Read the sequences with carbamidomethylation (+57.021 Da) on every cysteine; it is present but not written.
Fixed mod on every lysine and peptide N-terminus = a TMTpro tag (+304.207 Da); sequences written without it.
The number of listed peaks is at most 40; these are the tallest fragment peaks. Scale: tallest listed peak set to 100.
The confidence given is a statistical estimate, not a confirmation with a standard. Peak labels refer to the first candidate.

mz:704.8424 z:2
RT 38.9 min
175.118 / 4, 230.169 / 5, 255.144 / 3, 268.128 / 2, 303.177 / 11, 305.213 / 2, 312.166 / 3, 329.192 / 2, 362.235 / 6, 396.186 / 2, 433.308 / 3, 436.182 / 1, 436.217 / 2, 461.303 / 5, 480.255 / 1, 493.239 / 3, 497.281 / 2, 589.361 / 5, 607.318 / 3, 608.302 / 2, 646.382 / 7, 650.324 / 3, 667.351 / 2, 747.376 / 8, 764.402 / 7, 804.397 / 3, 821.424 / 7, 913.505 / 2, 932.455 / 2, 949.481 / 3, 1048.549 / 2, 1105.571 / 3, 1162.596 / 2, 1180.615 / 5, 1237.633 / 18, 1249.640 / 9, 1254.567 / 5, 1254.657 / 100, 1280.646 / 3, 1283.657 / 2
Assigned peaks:
| m/z | ion |
|---|---|
| 175.12 | y1+ |
| 303.18 | y2+ |
| 305.21 | intact tag |
Proposed peptide: QQWEDDQR
How sure: high
Mods: only the fixed ones
Monoisotopic mass: 1407.6703 Da
Explained intensity: 7%
Bond coverage: 2 of 7
Observed mass: 1407.670 Da

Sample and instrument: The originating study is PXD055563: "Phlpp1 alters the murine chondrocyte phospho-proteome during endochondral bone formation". The sample is from Mus musculus. Sample details: material: chondrocytes; extract: total protein (unenriched); fraction: 10. Cleaved with trypsin. Acquisition was done on Orbitrap Fusion Lumos.